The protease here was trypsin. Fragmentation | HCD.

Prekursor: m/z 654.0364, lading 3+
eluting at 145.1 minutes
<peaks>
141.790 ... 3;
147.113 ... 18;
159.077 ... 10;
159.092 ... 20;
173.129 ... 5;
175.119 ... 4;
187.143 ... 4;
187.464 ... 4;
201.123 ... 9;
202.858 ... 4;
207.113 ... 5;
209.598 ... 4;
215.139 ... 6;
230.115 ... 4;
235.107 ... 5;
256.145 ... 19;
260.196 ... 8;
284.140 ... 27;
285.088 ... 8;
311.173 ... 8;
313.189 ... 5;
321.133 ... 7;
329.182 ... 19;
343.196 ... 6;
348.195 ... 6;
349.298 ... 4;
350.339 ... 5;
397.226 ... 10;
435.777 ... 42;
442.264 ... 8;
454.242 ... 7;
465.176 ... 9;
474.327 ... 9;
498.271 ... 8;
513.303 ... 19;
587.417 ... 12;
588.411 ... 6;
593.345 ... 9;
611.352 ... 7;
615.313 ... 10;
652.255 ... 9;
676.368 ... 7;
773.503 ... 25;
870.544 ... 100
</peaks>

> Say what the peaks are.
y1 (147.113), y2 (260.196), y3^2 (187.143), y4 (474.327), y5 (587.417), y6 (773.503), y7 (870.544), y7^2 (435.777), b2 (201.123), b3 (329.182), b4 (442.264), b5 (513.303), b6 (676.368), b3-18 (311.173), a2 (173.129), int. AY-28 (207.113), int. LT (215.139), int. TQ (230.115), int. AY (235.107), int. PW-28 (256.145), int. PW (284.140), int. QLA (313.189), int. TQL (343.196), int. IPW (397.226), int. YWD (465.176), int. PWLT (498.271), int. PWLTL (611.352), Imm-W (159.092)

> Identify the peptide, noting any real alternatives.
VTQLAYWDIPWLTLLK, very high, 99%

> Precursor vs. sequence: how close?
The theoretical m/z is 654.0363, which gives an error of +0.2 ppm.

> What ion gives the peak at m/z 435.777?
The m/z 435.777 peak is y7^2, meaning the last 7 residues (PWLTLLK), charge 2+.

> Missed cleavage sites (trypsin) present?
No.

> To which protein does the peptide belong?
2Fe-2S ferredoxin (AZI85_08485, A0A150WGG6, Bdellovibrio bacteriovorus), residues 257 to 272; number of other genes with the same peptide: 2.